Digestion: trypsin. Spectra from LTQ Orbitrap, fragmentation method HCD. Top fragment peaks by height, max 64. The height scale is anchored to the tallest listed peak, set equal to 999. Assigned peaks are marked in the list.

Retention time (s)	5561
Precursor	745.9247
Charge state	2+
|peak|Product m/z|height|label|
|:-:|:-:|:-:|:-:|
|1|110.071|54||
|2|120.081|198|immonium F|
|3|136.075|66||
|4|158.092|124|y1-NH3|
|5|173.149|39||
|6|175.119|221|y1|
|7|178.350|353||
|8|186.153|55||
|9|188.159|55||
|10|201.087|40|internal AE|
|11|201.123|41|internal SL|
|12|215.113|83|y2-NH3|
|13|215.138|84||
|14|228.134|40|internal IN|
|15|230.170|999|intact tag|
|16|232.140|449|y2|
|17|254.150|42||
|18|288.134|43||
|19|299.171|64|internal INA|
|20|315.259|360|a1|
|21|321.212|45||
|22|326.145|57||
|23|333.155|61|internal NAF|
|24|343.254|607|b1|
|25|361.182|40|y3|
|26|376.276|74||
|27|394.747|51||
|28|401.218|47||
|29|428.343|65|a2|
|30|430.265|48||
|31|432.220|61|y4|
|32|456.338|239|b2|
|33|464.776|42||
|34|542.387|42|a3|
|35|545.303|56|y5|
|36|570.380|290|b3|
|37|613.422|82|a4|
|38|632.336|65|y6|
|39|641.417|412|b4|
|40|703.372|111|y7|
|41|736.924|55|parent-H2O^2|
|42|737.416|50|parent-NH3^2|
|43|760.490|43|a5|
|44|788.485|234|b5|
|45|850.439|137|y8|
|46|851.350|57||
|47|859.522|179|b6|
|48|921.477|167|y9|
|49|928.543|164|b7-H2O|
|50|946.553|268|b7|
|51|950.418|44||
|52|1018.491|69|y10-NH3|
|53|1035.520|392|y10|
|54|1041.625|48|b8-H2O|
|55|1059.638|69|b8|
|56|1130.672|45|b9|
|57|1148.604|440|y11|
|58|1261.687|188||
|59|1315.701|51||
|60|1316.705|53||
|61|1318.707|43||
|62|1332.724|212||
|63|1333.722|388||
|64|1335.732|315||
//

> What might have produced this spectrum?
* [TMT6plex]-LINAFASLAEGR	90%

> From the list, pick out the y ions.
y1, y2, y3, y4, y5, y6, y7, y8, y9, y10 and y11.

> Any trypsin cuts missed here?
None were missed.

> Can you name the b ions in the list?
b1, b2, b3, b4, b5, b6, b7, b8 and b9.

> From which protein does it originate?
LisH domain-containing protein ARMC9 (ARMC9, Q7Z3E5, Homo sapiens), residues 394 to 405.